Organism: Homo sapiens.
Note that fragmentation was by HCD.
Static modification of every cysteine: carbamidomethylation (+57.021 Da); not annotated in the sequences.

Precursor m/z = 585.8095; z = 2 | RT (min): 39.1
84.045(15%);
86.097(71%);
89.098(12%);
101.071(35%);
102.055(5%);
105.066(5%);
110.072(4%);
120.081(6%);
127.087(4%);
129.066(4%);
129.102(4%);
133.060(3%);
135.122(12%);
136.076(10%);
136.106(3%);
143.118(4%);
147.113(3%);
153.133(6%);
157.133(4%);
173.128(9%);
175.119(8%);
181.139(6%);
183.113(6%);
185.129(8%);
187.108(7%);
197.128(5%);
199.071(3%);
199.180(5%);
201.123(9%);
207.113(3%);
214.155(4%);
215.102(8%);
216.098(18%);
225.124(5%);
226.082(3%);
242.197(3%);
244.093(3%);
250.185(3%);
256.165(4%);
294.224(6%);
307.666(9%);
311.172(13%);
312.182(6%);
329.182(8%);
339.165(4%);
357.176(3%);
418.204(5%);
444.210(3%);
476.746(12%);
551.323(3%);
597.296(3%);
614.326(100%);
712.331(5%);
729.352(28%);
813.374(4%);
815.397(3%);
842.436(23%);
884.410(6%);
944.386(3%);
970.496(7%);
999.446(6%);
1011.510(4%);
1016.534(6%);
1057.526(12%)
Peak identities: {"imm. E-H2O": 84.045, "imm. L/I": 86.097, "imm. Q": 101.071, "imm. E": 102.055, "a2": 173.128, "y1": 175.119, "b2-H2O": 183.113, "int(PV)": 197.128, "b2": 201.123, "int(SQ)": 216.098, "int(NE-H2O)": 226.082, "int(NE)": 244.093, "y5^2+": 307.666, "b3-H2O": 311.172, "b3": 329.182, "int(QLD)": 357.176, "y3": 418.204, "int(SQLD)": 444.210, "y8-H2O^2+": 476.746, "y5-NH3": 597.296, "y5": 614.326, "y6-NH3": 712.331, "y6": 729.352, "y7": 842.436, "y8": 970.496, "y9": 1057.526}
Proposed sequence: ISQLDPVNER (confident)
Modifications: none
Calculated monoisotopic mass: 1169.6041 Da
Explained intensity: 68%
Cleavages seen: 7 of 9
Taxon: Homo sapiens
Precursor neutral mass: 1169.604 Da
Order taken from the database: P6-V7, N8-E9